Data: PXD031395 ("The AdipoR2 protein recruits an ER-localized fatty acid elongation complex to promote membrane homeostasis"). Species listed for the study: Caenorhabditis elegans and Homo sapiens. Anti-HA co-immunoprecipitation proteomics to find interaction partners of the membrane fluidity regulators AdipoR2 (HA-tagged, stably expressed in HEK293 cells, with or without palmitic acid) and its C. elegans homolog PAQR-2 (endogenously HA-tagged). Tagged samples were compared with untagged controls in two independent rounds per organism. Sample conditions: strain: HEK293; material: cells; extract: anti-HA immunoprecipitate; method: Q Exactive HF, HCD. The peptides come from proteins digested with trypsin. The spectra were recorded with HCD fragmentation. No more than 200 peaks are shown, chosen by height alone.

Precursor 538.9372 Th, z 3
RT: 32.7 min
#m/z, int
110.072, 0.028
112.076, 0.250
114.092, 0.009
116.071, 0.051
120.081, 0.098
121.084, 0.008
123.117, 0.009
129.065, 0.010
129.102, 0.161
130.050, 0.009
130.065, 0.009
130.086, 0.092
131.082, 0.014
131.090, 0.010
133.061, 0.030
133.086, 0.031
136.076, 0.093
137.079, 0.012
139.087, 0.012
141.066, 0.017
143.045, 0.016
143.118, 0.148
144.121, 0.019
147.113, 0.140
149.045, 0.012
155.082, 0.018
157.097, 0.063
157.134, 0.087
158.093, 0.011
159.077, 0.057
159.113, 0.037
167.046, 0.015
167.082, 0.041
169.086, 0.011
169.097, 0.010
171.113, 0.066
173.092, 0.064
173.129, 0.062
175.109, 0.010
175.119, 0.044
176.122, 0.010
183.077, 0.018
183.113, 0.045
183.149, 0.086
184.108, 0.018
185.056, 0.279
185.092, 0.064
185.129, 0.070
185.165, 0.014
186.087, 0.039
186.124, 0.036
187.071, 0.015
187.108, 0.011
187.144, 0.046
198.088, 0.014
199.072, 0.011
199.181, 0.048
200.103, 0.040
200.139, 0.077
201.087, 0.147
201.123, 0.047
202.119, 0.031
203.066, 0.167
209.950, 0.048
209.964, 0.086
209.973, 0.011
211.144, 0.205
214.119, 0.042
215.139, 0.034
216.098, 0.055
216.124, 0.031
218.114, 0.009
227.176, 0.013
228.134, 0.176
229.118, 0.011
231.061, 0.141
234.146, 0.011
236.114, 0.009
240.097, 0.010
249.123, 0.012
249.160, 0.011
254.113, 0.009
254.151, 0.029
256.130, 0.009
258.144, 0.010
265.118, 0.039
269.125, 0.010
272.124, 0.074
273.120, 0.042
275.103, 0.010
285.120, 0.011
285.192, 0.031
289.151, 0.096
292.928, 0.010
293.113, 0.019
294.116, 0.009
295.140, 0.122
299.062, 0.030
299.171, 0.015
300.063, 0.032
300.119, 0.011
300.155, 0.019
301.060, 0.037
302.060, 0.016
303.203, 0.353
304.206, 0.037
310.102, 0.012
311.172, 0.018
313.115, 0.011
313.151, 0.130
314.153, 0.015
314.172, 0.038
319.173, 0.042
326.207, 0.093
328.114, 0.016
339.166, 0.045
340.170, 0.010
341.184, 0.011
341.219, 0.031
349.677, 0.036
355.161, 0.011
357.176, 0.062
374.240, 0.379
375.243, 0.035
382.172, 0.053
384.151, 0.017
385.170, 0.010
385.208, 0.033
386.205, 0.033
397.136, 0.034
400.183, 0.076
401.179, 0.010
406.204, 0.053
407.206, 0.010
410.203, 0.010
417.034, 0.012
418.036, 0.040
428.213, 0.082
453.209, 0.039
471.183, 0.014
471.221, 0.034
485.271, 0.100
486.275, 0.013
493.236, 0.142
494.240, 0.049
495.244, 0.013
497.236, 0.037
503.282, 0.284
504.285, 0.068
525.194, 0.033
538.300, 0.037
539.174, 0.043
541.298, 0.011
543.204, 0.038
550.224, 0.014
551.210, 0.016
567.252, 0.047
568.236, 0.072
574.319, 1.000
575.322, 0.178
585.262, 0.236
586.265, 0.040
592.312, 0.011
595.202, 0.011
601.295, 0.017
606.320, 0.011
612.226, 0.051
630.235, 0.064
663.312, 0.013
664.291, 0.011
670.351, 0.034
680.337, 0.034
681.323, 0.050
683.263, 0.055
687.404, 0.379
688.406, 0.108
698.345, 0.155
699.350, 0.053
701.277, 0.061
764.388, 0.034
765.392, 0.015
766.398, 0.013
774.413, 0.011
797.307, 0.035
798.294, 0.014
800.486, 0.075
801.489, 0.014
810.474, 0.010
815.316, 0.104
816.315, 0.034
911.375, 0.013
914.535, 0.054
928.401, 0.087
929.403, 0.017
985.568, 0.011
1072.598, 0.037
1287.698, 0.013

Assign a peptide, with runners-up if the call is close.
DDPSQSANLLAEAK[Formyl]K
Assignment confidence: very likely

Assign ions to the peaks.
mz,ion
574.319,y5
374.240,y3
687.404,y6
303.203,y2
503.282,y4
585.262,internal PSQSAN
575.322,y5 iso1
228.134,internal NL
203.066,a2
129.102,y1-H2O
201.087,internal AE
231.061,b2
147.113,y1
313.151,internal PSQ
295.140,internal PSQ-H2O
688.406,y6 iso1
815.316,b8
485.271,y4-H2O
130.086,y1-NH3
928.401,b9
157.134,internal LA-CO
428.213,internal AEAK[Formyl]
200.139,internal NL-CO
400.183,internal PSQS
800.486,y7
272.124,internal AEA
185.129,internal LA
504.285,y4 iso1
173.092,internal AE-CO
185.092,internal PS
630.235,b6
157.097,internal PS-CO
357.176,internal EAK[Formyl]
701.277,b7
159.077,internal SA
683.263,b7-H2O
216.098,internal SQ
914.535,y8
612.226,b6-H2O
199.181,internal LL-CO
339.166,internal EAK[Formyl]-H2O
273.120,internal SAN
167.082,internal PS-H2O
586.265,internal PSQSAN iso1
186.087,internal AN
314.172,internal LAE
543.204,b5
304.206,y2 iso1
1072.598,y10
797.307,b8-H2O
375.243,y3 iso1
471.221,internal PSQSA
816.315,b8 iso1
397.136,b4-H2O
385.208,internal LAEA
525.194,b5-H2O
386.205,internal SANL
285.192,y2-H2O
341.219,internal NLL
183.077,internal AE-H2O
929.403,b9 iso1
141.066,internal SA-H2O
328.114,b3
299.171,internal ANL
314.153,internal PSQ iso1
798.294,b8-NH3
131.082,internal SA-CO
198.088,internal SQ-H2O
801.489,y7 iso1
911.375,b9-NH3
1287.698,y12
486.275,y4-H2O iso1
227.176,internal LL
310.102,b3-H2O
158.093,internal AN-CO
985.568,y9
300.119,a3
340.170,internal EAK[Formyl]-H2O iso1
131.090,y1-NH3 iso1
401.179,internal QSAN
254.113,internal AEA-H2O

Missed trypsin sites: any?
Missed cleavages: none.

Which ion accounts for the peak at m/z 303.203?
m/z 303.203: y2, the last 2 residues (KK), charge 1+.

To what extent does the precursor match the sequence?
The theoretical value, m/z 538.9372, yields a relative error of +0.1 ppm.

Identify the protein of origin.
Immunoglobulin G-binding protein A (spa, P38507, Staphylococcus aureus), residues 189 to 203.